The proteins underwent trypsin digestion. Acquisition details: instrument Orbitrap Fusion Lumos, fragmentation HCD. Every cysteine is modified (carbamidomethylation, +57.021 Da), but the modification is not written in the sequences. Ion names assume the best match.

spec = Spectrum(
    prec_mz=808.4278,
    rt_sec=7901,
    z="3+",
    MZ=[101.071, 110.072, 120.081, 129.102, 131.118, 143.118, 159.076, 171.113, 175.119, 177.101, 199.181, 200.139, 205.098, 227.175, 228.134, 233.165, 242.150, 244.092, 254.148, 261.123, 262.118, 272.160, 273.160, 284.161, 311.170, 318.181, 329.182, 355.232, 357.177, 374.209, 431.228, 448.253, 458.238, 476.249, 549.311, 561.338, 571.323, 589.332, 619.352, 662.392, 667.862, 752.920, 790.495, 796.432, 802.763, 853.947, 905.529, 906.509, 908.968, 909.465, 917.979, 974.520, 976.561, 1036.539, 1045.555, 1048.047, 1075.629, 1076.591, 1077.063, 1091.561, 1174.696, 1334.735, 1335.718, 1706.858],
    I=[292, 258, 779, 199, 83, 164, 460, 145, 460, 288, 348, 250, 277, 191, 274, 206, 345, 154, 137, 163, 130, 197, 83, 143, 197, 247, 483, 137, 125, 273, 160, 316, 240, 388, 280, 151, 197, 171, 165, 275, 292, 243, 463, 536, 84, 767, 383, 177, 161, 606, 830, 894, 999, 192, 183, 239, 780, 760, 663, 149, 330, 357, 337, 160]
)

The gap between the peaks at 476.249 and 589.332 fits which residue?
Here the gap is 113.083, a match for leucine or isoleucine (L/I) with its residue mass of 113.084.

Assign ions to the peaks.
101.071	Q immonium
120.081	F immonium
143.118	int(GL-CO)
159.076	b2
171.113	int(GL)
175.119	y1
177.101	int(GF-CO)
200.139	int(LN-CO)
205.098	int(GF)
228.134	int(LN)
242.150	int(LQ)
244.092	int(QD)
254.148	b3-H2O
262.118	int(NF)
272.160	b3
311.170	b4-H2O
318.181	int(LGF)
329.182	b4
357.177	int(LQD)
448.253	a5
458.238	b5-H2O
476.249	b5
549.311	y4
561.338	a6
571.323	b6-H2O
589.332	b6
662.392	y5
667.862	y11++
752.920	y13++
790.495	y6
796.432	y14++
802.763	precursor-NH3+++
853.947	y15++
905.529	y7
908.968	y16-H2O++
909.465	y16-NH3++
917.979	y16++
974.520	y17++
976.561	y8
1048.047	y18++
1075.629	y9
1174.696	y10
1334.735	y11
1706.858	y15

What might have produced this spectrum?
TGLGFLQDSGLCVVADKLNFLR
Confidence in the match: near certain

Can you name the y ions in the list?
y1, y4, y5, y6, y7, y8, y9, y10, y11, y13, y14, y15, y16, y17 and y18.